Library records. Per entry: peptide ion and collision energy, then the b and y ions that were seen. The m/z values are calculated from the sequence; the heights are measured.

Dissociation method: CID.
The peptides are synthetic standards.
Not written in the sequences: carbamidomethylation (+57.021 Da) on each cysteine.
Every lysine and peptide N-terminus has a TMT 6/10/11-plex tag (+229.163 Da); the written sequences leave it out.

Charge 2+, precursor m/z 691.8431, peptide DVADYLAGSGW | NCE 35
205.10 ... 7% y1
262.12 ... 32% y2
345.20 ... 5% b1
349.15 ... 13% y3
406.17 ... 35% y4
444.27 ... 12% b2
477.21 ... 50% y5
515.30 ... 13% b3
590.29 ... 42% y6
630.33 ... 17% b4
753.36 ... 8% y7
793.39 ... 40% b5
868.38 ... 7% y8
906.48 ... 100% b6
939.42 ... 3% y9
977.51 ... 98% b7
1034.54 ... 23% b8
1038.49 ... 2% y10
1121.57 ... 47% b9
1178.59 ... 33% b10

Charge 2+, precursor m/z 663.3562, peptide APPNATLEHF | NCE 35
301.21 ... 14% b1
303.15 ... 26% y2
398.26 ... 2% b2
432.19 ... 6% y3
513.26 ... 3% y9²⁺
545.27 ... 5% y4
580.82 ... 55% b9²⁺
609.36 ... 8% b4
646.32 ... 4% y5
680.39 ... 10% b5
717.36 ... 2% y6
781.44 ... 19% b6
894.52 ... 30% b7
928.45 ... 1% y8
1023.57 ... 100% b8
1025.51 ... 29% y9

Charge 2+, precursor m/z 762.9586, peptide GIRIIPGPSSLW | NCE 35
287.19 ... 2% b1
318.18 ... 2% y2
400.28 ... 3% b2
440.30 ... 1% b6²⁺
468.81 ... 2% b7²⁺
517.34 ... 4% b8²⁺
556.38 ... 12% b3
560.86 ... 17% b9²⁺
563.32 ... 2% y10²⁺
589.30 ... 15% y5
604.37 ... 93% b10²⁺
619.87 ... 2% y11²⁺
646.32 ... 5% y6
660.91 ... 100% b11²⁺
669.46 ... 28% b4
743.37 ... 58% y7
782.54 ... 57% b5
856.46 ... 5% y8
879.60 ... 2% b6
936.62 ... 11% b7
1120.70 ... 4% b9
1125.64 ... 2% y10
1207.74 ... 9% b10
1238.73 ... 2% y11
1320.82 ... 5% b11

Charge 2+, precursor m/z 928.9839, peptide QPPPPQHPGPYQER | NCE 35
358.23 ... 16% b1
455.28 ... 2% b2
604.79 ... 4% y10²⁺
653.32 ... 35% y11²⁺
692.34 ... 2% y5
701.85 ... 15% y12²⁺
749.36 ... 2% y6
750.37 ... 100% y13²⁺
841.93 ... 2% b13²⁺
846.41 ... 19% y7
874.50 ... 2% b6
983.47 ... 5% y8
1011.56 ... 6% b7
1165.63 ... 1% b9
1208.58 ... 3% y10
1305.63 ... 8% y11
1402.69 ... 7% y12
1499.74 ... 39% y13
1682.85 ... 1% b13

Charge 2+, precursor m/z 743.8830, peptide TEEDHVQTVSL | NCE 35
421.20 ... 20% b5²⁺
470.73 ... 18% b6²⁺
534.76 ... 75% b7²⁺
547.31 ... 7% y5
585.29 ... 84% b8²⁺
589.30 ... 7% b3
634.82 ... 100% b9²⁺
678.34 ... 48% b10²⁺
704.33 ... 16% b4
783.44 ... 5% y7
841.39 ... 20% b5
940.46 ... 41% b6
1068.52 ... 11% b7

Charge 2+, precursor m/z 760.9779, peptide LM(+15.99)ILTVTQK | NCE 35
343.25 ... 36% b1
376.28 ... 46% y1
403.25 ... 1% y5²⁺
490.29 ... 24% b2
504.33 ... 28% y2
516.34 ... 1% y7²⁺
589.85 ... 2% y8²⁺
603.37 ... 32% b3
605.38 ... 100% y3
704.45 ... 51% y4
716.46 ... 51% b4
805.50 ... 88% y5
817.51 ... 21% b5
916.57 ... 28% b6
918.58 ... 60% y6
1017.62 ... 18% b7
1031.67 ... 29% y7
1145.68 ... 14% b8
1178.70 ... 32% y8

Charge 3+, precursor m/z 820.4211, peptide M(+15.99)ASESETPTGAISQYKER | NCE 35
304.16 ... 3% y2
331.21 ... 10% y3²⁺
377.21 ... 10% b1
412.75 ... 6% y4²⁺
448.24 ... 3% b2
476.77 ... 3% y5²⁺
520.29 ... 19% y6²⁺
535.27 ... 6% b3
576.83 ... 13% y7²⁺
612.35 ... 4% y8²⁺
640.86 ... 19% y9²⁺
661.42 ... 9% y3
664.32 ... 14% b4
691.39 ... 6% y10²⁺
739.91 ... 100% y11²⁺
751.35 ... 10% b5
790.44 ... 64% y12²⁺
824.48 ... 7% y4
854.96 ... 14% y13²⁺
880.39 ... 25% b6
898.47 ... 59% y14²⁺
952.54 ... 9% y5
962.99 ... 32% y15²⁺
981.44 ... 38% b7
1006.51 ... 38% y16²⁺
1039.57 ... 46% y6
1042.03 ... 84% y17²⁺
1078.49 ... 4% b8
1143.07 ... 48% b17²⁺
1152.66 ... 81% y7
1179.54 ... 3% b9
1223.69 ... 4% y8
1236.56 ... 3% b10
1280.72 ... 9% y9
1307.60 ... 4% b11
1381.76 ... 4% y10
1478.82 ... 10% y11
1579.86 ... 1% y12

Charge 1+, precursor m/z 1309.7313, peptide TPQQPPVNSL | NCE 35
529.30 ... 4% y5
556.33 ... 11% b3
626.35 ... 100% y6
684.39 ... 84% b4
754.41 ... 6% y7
781.44 ... 5% b5
878.49 ... 1% b6
977.56 ... 23% b7
979.52 ... 78% y9
1091.60 ... 27% b8
1178.64 ... 17% b9

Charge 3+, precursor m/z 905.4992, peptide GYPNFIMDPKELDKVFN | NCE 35
450.26 ... 5% b2
661.35 ... 2% b4
725.94 ... 2% y8²⁺
736.46 ... 9% y4
774.46 ... 100% y9²⁺
808.42 ... 4% b5
811.44 ... 2% b10²⁺
831.98 ... 2% y10²⁺
851.48 ... 2% y5
875.97 ... 4% b11²⁺
921.50 ... 3% b6
932.51 ... 2% b12²⁺
964.57 ... 2% y6
990.02 ... 21% b13²⁺
1027.57 ... 1% y13²⁺
1052.54 ... 2% b7
1093.61 ... 1% y7
1133.12 ... 6% y15²⁺
1167.57 ... 65% b8
1168.65 ... 32% b14²⁺
1214.65 ... 1% y16²⁺

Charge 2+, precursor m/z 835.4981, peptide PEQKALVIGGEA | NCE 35
446.22 ... 2% y5
456.27 ... 7% b2
545.29 ... 1% y6
563.36 ... 52% b6²⁺
584.32 ... 3% b3
612.89 ... 100% b7²⁺
669.43 ... 72% b8²⁺
697.94 ... 27% b9²⁺
726.45 ... 23% b10²⁺
790.97 ... 79% b11²⁺
941.58 ... 3% b4
1012.62 ... 4% b5
1086.67 ... 2% y9
1125.70 ... 8% b6
1214.73 ... 5% y10
1224.77 ... 9% b7
1337.86 ... 1% b8

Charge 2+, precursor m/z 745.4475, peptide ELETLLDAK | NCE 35
359.21 ... 19% b1
376.28 ... 16% y1
447.31 ... 90% y2
472.30 ... 11% b2
562.34 ... 21% y3
601.34 ... 31% b3
675.42 ... 26% y4
702.39 ... 20% b4
788.51 ... 15% y5
815.47 ... 25% b5
889.56 ... 29% y6
928.56 ... 21% b6
1018.60 ... 15% y7
1043.58 ... 100% b7
1114.62 ... 10% b8
1131.68 ... 19% y8